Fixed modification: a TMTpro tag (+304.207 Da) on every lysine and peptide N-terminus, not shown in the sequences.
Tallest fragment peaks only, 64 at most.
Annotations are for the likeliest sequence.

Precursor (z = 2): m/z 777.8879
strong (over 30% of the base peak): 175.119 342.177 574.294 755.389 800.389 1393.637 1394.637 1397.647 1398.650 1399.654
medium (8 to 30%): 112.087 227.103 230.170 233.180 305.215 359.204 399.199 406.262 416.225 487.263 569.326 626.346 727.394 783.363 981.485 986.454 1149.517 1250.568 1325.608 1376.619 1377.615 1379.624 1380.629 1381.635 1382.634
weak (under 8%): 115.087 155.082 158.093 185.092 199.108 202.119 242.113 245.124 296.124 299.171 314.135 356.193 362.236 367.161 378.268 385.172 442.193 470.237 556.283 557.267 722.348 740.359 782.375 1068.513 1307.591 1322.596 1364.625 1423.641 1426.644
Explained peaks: immonium R-17 at 112.087 | int. GP at 155.082 | y1-17 at 158.093 | y1 at 175.119 | int. PS at 185.092 | int. EP-28 at 199.108 | int. EP at 227.103 | int. GPS at 242.113 | y2-17 at 245.124 | int. PES-18 at 296.124 | tag ion at 305.215 | int. PES at 314.135 | y3-17 at 342.177 | y3 at 359.204 | a1 at 378.268 | int. PESA at 385.172 | y4-17 at 399.199 | b1 at 406.262 | y4 at 416.225 | int. PESAG at 442.193 | y5-17 at 470.237 | y5 at 487.263 | y6-18 at 556.283 | y6-17 at 557.267 | b2 at 569.326 | y6 at 574.294 | b3 at 626.346 | a4 at 727.394 | b4 at 755.389 | y8-18 at 782.375 | y8-17 at 783.363 | y8 at 800.389 | b6 at 981.485 | y10 at 986.454 | b7 at 1068.513 | y11 at 1149.517
Call: TYGEPESAGPSR
P(correct): 0.99
Calculated monoisotopic mass: 1553.7646 Da
Matched intensity: 54%
Cleavages seen: 9 of 11
Protein: Emerin (EMD, P50402)
Taxon: Homo sapiens
Measured neutral mass: 1553.761 Da
Residues the ladder does not order: P5-E6, P10-S11

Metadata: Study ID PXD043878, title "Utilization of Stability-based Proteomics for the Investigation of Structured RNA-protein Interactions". The sample derives from Homo sapiens. Sample details: strain: LNCaP; material: nuclear lysate. Digestion of the proteins employed trypsin. The instrument in this experiment was Orbitrap Exploris 480; ions were fragmented by HCD.